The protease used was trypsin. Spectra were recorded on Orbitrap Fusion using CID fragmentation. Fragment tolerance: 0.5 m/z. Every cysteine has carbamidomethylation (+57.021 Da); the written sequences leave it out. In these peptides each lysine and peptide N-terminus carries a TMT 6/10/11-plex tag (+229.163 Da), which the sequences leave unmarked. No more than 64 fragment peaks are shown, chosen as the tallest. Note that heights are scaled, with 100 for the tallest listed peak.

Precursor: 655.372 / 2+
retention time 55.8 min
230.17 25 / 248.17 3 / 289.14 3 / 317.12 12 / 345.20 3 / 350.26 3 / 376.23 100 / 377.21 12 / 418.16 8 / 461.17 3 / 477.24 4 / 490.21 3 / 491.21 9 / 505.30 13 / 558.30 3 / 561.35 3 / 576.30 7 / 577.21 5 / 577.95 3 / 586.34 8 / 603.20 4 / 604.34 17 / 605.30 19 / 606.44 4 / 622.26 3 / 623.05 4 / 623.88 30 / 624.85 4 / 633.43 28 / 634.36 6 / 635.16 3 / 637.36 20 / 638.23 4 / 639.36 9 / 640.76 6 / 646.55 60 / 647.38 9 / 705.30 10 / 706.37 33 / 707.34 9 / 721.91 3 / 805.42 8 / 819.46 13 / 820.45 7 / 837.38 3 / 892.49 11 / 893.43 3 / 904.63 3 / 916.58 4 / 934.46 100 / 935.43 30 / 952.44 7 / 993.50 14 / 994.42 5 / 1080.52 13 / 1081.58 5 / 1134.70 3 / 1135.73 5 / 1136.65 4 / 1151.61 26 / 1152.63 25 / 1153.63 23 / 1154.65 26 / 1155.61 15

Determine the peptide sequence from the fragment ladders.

Precursor m/z = 655.372, charge = 2+, neutral mass = 1308.729 Da.

y ladder, read from the C-terminal end, beginning with water plus a proton (19.018):
y1 376.23: +357.21 = K(+229.16)
y2 491.21: +114.98 = D
y3 605.30: +114.09 = N
y4 706.37: +101.07 = T
y5 805.42: +99.05 = V
y6 892.49: +87.07 = S
y7 993.50: +101.01 = T
The whole peptide (MH+) lies 316.24 above the last y ion, matching S with the terminal +229.16

Reading the b ions from the N-terminus, with a proton (1.007) as the start:
b1 317.12: +316.11 = S with the terminal +229.16
b2 418.16: +101.04 = T
b3 505.30: +87.14 = S
b4 604.34: +99.04 = V
b5 705.30: +100.96 = T
b6 819.46: +114.16 = N
b7 934.46: +115.00 = D
Gap between the last b ion and the whole peptide (MH+, less water): 357.27 = K(+229.16)

The peptide matched here is STSVTNDK; its mass is calculated as 1308.729 Da.

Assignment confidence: 99%
Peak labels: a1 at 289.14, b1 at 317.12, y1 at 376.23, y1 M+1 at 377.21, b2 at 418.16, a3 at 477.24, y2 at 491.21, b3 at 505.30, a4 at 576.30, b4-H2O at 586.34, b4 at 604.34, y3 at 605.30, y3 M+1 at 606.44, parent-H2O++ at 646.55, b5 at 705.30, y4 at 706.37, y4 M+1 at 707.34, y5 at 805.42, b6 at 819.46, b6 M+1 at 820.45, y6 at 892.49, y6 M+1 at 893.43, b7-H2O at 916.58, b7 at 934.46, b7 M+1 at 935.43, y7 at 993.50, y7 M+1 at 994.42